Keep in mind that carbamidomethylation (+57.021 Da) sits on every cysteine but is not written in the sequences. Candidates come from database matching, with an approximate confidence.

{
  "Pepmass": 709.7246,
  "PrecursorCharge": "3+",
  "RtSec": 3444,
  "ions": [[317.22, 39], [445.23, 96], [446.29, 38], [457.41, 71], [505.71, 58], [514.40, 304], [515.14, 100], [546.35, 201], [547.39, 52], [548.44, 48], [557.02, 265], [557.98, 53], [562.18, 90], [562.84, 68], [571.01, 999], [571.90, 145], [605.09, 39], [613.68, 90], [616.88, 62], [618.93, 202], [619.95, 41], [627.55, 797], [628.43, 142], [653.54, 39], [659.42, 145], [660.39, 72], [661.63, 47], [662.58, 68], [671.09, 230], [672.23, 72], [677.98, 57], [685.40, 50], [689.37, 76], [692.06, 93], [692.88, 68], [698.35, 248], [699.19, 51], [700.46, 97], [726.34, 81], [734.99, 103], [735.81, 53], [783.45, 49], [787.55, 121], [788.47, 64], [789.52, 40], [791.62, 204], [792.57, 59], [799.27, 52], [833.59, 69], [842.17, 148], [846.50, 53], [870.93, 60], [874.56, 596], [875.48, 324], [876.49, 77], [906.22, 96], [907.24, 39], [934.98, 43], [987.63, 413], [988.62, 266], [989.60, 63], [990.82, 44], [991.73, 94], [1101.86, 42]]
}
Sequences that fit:
1. HRYEVNNNLLSQLTGAGLK 0.99
PTMs: none
Formula: C92H151N29O29
Precursor mass error: +13.5 ppm
Backbone bonds with an ion: 9 of 18
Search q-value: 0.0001
Order taken from the database: H1-V5, G15-A16, G17-K19
Fragment assignments: y3 (317.22); y5 (445.23); y6 (546.35); y7 (659.42); y8 (787.55); y9 (874.56); y10 (987.63); b5 (685.40); b8²⁺ (514.40); b9²⁺ (571.01); b10²⁺ (627.55); b11²⁺ (671.09); b12²⁺ (734.99); b13²⁺ (791.62); b14²⁺ (842.17); b16²⁺ (906.22); b12-NH3²⁺ or b12-H2O²⁺ (726.34); y5 isotope (446.29); y6 isotope (547.39); y7 isotope (660.39); y8 isotope (788.47); y9 isotope (875.48); y10 isotope (988.62)

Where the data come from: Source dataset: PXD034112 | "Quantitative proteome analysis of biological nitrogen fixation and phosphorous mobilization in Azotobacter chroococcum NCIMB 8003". Experimental condition: organism: Azotobacter chroococcum; strain: NCIMB 8003; material: cells. Protease: trypsin. Spectra were recorded on Orbitrap Fusion using CID fragmentation. Low-resolution MS/MS; allow 0.5 m/z on fragment masses.